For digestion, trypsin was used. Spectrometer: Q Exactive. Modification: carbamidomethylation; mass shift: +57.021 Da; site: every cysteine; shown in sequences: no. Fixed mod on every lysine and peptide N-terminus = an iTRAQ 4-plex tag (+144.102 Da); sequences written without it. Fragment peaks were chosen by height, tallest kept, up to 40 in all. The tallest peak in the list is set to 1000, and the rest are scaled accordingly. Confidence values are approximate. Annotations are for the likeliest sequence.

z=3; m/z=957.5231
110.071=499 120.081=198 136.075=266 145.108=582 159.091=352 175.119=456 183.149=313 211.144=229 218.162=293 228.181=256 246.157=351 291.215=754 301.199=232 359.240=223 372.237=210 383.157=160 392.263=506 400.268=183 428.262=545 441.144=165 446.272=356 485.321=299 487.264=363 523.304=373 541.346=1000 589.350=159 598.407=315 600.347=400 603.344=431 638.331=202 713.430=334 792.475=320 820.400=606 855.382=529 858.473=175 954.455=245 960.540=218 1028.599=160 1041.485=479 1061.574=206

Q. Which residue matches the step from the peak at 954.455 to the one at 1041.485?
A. The observed gap, 87.030, agrees with the residue mass of serine (S), 87.032.

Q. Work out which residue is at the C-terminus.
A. Lysine (K).

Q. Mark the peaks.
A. 291.215 y1 | 392.263 y2 | 523.304 y3 | 638.331 y4 | 855.382 y6 | 954.455 y7 | 1041.485 y8 | 246.157 b1 | 359.240 b2 | 446.272 b3 | 820.400 b6 | 603.344 b8^2 | 960.540 y15-18^2 | 428.262 b3-18 | 218.162 a1 | 183.149 internal PL-28 | 211.144 internal PL | 145.108 tag ion

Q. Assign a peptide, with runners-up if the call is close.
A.
#1 TLSCVDLKPLSTLISVGCDMTK | 90%